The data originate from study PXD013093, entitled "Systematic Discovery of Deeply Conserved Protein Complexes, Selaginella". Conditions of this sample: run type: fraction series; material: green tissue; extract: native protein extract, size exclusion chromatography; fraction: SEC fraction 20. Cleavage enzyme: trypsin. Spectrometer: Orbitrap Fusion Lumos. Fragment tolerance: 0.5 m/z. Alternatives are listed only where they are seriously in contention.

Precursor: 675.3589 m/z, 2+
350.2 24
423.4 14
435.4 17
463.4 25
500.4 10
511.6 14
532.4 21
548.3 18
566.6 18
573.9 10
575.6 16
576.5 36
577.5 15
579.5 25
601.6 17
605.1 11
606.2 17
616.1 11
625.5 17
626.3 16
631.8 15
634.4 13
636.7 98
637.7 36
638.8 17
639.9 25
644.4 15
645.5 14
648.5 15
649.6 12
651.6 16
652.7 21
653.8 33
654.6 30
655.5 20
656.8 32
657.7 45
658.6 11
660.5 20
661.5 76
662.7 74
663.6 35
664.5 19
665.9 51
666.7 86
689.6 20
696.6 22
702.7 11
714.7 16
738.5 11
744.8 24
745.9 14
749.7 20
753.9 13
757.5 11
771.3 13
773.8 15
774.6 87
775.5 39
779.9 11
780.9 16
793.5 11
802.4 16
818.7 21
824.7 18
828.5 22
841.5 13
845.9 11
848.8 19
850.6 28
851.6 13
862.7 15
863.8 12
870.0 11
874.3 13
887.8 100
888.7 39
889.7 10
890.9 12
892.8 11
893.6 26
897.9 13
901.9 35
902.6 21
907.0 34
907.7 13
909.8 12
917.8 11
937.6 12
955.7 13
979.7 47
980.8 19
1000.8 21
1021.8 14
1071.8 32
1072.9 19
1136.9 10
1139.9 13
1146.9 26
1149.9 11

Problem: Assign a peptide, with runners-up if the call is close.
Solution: MFAILLEDNVGK
Chance of being right: 0.99
Competing matches: none in contention

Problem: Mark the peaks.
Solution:
  887.8 y8
  774.6 y7
  666.7 precursor-H2O++
  661.5 y6
  775.5 y7 13C
  888.7 y8 13C
  576.5 b5
  1071.8 y10
  1146.9 b10
  463.4 b4
  1000.8 y9
  532.4 y5
  818.7 b7
  689.6 b6
  1072.9 y10 13C
  435.4 a4
  577.5 b5 13C

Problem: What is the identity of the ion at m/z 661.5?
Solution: mz=661.5; ion=y6; description=the last 6 residues (EDNVGK), charge 1+